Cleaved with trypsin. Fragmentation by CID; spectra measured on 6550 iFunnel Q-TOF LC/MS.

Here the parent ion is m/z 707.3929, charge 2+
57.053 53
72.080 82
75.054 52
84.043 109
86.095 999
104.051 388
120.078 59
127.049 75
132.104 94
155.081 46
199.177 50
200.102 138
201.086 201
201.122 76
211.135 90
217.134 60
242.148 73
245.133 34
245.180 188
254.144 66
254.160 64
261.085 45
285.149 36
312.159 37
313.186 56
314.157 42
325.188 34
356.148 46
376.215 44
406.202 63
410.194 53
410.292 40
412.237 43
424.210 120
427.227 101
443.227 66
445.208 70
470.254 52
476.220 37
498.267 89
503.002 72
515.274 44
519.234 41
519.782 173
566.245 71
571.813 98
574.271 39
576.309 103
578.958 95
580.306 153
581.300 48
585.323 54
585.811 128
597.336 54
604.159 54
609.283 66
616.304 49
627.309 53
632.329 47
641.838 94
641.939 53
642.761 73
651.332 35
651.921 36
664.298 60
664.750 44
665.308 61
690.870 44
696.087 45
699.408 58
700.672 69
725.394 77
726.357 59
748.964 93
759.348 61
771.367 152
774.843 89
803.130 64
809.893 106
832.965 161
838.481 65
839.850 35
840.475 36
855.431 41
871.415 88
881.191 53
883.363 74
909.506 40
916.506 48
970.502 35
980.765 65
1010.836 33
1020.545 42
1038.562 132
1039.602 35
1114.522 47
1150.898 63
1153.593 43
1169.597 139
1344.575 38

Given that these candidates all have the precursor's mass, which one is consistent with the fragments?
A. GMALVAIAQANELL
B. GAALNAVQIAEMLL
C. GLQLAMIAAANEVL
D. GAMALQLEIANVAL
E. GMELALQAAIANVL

GAALNAVQIAEMLL, choice B. Matched b and y fragment ions: 2 for A, 13 for B, 1 for C, 1 for D and 1 for E.

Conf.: 99%
Annotated peaks: 86.095 Imm-L/I, 104.051 Imm-M, 580.306 b7-NH3, 1169.597 b12, 200.102 b3, 1038.562 b11, 576.309 y5, 427.227 b5, 132.104 y1, 498.267 b6, 72.080 Imm-V, 725.394 b8, 445.208 IAEM internal, 838.481 b9, 313.186 b4, 597.336 b7, 916.506 y8, 1020.545 b11-H2O, 909.506 b10